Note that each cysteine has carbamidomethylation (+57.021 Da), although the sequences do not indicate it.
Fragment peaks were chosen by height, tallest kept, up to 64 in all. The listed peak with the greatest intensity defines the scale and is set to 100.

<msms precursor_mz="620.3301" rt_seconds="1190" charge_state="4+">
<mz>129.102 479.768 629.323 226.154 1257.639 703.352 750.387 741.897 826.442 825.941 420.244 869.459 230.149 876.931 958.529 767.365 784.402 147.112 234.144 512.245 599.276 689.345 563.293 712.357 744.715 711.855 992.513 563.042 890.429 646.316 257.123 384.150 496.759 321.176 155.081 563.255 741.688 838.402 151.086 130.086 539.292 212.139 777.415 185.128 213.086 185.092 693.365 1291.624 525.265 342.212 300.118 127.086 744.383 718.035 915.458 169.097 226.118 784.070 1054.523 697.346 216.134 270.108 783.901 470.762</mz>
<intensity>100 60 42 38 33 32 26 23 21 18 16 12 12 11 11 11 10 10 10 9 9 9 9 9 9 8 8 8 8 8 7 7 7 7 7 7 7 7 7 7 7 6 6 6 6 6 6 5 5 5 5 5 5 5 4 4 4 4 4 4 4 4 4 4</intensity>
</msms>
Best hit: KTPDGNKSPAPKPSDLRPGDVSSK
Certainty: 0.99
Chemical formula: C105H176N32O37
Theoretical neutral mass: 2477.2874 Da
Explained intensity: 75%
Protein's organism: Homo sapiens
Measured neutral mass: 2477.291 Da
Fragment matches:
y1+: 147.112
y2+: 234.144
y3+: 321.176
y4+: 420.244
y7+: 689.345
y9+: 958.529
y9++: 479.768
y12+: 1257.639
y12++: 629.323
y13++: 693.365
y14++: 741.897
y15++: 777.415
y16++: 825.941
y17++: 869.459
y21+++: 718.035
y22+++: 750.387
y22++++: 563.042
y23+++: 784.070
b2+: 230.149
y1-H2O+: 129.102
y1-NH3+: 130.086
y2-H2O+: 216.134
y9-H2O++: 470.762
b2-H2O+: 212.139
internal PG-CO: 127.086
internal PG: 155.081
internal PA: 169.097
internal SP: 185.092
internal PD: 213.086
internal PK: 226.154
internal PDG: 270.108
internal PSD: 300.118
internal PDGN: 384.150
internal PDGNK: 512.245
internal PKPSD: 525.265
internal PDGNKS: 599.276
y22++++ isotope: 563.293
y23+++ isotope: 784.402
y16++ isotope: 826.442

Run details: The sample was prepared from Homo sapiens. Sample details: clinical group: histologically normal; time: fetal; material: testis; extract: basic reversed-phase peptide fractionation; method: basic reversed-phase fractionation, LTQ Orbitrap Elite; fraction: 28. Fragmentation method: HCD.